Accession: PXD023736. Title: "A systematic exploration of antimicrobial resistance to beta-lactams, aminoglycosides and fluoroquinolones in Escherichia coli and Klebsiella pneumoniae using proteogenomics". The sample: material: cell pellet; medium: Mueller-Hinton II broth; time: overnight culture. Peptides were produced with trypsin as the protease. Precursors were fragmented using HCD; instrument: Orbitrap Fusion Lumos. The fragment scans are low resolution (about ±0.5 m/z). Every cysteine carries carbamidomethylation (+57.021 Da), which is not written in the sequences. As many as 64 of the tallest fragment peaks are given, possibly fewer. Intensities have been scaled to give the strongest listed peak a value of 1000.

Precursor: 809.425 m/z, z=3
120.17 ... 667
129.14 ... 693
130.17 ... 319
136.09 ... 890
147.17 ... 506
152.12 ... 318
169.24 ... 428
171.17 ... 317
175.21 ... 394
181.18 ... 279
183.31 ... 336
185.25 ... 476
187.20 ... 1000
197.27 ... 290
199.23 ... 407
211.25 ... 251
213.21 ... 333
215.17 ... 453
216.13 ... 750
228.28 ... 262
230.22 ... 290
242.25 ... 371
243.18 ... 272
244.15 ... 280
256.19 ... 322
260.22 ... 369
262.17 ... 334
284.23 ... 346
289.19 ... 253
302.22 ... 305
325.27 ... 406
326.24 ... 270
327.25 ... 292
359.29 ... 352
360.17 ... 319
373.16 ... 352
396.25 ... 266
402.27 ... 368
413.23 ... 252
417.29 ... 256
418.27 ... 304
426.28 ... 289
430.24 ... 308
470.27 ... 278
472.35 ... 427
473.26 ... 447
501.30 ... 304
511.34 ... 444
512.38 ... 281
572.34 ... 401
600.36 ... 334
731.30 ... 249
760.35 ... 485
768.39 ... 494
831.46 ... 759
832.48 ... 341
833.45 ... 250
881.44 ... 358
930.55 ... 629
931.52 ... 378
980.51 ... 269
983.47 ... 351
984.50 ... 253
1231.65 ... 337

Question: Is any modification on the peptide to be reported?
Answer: No modification to report.

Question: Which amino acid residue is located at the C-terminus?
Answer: K, lysine.

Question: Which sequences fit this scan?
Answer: SQPLNADQELVSDVVACQLVIK, confident, 99%

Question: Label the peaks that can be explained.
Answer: 129.14 = y1-H2O, 147.17 = y1, 216.13 = b2, 260.22 = y2, 359.29 = y3, 426.28 = b4, 472.35 = y4, 600.36 = y5, 760.35 = y6, 831.46 = y7, 832.48 = y7 isotope, 930.55 = y8, 931.52 = y8 isotope, 983.47 = b9, 984.50 = b9 isotope, 1231.65 = y11

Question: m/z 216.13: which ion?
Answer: Peak m/z 216.13 -> b2: the first 2 residues (SQ), charge 1+.